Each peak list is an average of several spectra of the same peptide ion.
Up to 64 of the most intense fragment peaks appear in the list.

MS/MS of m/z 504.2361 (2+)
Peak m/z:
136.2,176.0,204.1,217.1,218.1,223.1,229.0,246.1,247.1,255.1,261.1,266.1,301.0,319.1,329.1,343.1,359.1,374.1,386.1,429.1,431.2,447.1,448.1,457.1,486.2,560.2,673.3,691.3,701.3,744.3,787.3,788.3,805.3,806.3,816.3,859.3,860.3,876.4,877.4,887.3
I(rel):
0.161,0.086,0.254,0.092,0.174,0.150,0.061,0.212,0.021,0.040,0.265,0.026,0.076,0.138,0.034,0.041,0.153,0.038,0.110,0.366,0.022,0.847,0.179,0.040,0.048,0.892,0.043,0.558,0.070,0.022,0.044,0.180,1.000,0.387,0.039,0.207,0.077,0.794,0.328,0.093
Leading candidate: MANMLEGGGK
Probability: 99%
Alternative assignments: n/a
Calculated mass: 1006.4576 Da | Backbone bonds with an ion: 7 of 9 | Order not fixed by the main ion series: E6-G7, G9-K10
Ions assigned: 204.1 -> y(2), 261.1 -> y(3), 447.1 -> y(5), 560.2 -> y(6), 691.3 -> y(7), 805.3 -> y(8), 876.4 -> y(9), 448.1 -> b(4), 301.0 -> y(4)-17, 788.3 -> y(8)-17, 859.3 -> y(9)-17, 431.2 -> b(4)-17, 806.3 -> y(8) iso1, 860.3 -> y(9)-17 iso1, 877.4 -> y(9) iso1

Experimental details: Sample origin: Zea mays. Spectra were acquired by HCD fragmentation. Fragment m/z values are accurate only to about 0.5.